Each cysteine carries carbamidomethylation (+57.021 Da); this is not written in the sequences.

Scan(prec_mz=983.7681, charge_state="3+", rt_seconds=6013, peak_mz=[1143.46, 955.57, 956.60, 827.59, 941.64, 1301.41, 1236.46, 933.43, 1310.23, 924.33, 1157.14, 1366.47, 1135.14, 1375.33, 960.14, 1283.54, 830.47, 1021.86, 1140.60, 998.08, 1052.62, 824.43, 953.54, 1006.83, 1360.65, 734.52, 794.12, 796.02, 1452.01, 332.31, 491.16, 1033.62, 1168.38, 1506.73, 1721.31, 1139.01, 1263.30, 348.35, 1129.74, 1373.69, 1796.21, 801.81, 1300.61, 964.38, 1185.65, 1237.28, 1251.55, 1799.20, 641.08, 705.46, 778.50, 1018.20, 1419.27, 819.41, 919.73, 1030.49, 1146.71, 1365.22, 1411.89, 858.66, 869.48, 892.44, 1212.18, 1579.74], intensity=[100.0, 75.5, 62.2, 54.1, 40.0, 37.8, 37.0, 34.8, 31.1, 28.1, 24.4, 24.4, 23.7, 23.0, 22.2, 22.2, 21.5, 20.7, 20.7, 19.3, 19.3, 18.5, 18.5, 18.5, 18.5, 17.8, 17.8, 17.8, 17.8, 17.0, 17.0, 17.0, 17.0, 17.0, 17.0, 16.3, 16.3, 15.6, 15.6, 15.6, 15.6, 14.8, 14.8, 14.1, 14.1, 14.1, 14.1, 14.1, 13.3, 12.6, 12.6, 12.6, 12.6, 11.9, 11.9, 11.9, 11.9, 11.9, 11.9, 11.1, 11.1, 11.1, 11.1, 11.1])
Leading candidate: no reliable match
Observed mass: 2948.282 Da

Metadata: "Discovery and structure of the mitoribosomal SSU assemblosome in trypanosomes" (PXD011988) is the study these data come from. The sample material stems from Trypanosoma brucei brucei TREU927. Affinity-purified small subunit assembly intermediate of the Trypanosoma brucei mitochondrial ribosome was analysed by LC-MS/MS to inventory mitoribosomal proteins and maturation factors. The inventory supported a cryo-EM structure. No comparison groups are designed. Experimental condition: strain: TREU927; material: affinity-purified mitoribosomal small subunit assembly intermediate. The digesting enzyme was trypsin. For these measurements the instrument was LTQ Orbitrap Elite. Low-resolution MS/MS; allow 0.5 m/z on fragment masses.